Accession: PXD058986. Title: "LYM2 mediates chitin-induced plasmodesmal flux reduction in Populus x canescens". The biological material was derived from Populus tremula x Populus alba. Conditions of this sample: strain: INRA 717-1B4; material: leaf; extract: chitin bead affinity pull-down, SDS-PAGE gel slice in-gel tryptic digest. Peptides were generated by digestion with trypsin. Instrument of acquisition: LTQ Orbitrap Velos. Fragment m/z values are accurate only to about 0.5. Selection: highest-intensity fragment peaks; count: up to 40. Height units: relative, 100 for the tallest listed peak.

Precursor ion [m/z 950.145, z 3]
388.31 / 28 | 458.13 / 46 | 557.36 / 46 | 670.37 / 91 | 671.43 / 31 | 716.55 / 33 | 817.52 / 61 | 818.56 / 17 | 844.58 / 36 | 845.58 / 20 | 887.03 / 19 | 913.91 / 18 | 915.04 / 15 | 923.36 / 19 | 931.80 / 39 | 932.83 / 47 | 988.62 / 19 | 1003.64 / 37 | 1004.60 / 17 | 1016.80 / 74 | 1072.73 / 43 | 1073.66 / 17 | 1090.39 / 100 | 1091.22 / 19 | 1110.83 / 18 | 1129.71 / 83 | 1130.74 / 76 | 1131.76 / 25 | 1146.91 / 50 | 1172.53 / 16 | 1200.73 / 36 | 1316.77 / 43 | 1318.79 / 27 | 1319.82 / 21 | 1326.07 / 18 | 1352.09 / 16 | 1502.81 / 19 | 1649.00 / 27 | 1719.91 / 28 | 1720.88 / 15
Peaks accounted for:
- 388.31: y4
- 557.36: b5
- 670.37: b6
- 671.43: b6 13C
- 716.55: y7
- 817.52: b7
- 818.56: b7 13C
- 844.58: y8
- 845.58: y8 13C
- 923.36: y19²⁺
- 1016.80: y21²⁺
- 1072.73: y10
- 1073.66: y10 13C
- 1090.39: y22²⁺
- 1129.71: y11
- 1146.91: y23²⁺
- 1200.73: y12
- 1318.79: b12
- 1319.82: b12 13C
- 1352.09: b27²⁺ or y27-H2O²⁺
- 1502.81: b14-H2O
- 1649.00: b16
- 1719.91: b17
- 1720.88: b17 13C
Leading candidate: [Carbamidomethyl]-AAEEVIFGESEVTTGAAGDLQQVTGLAK (confidence 40%)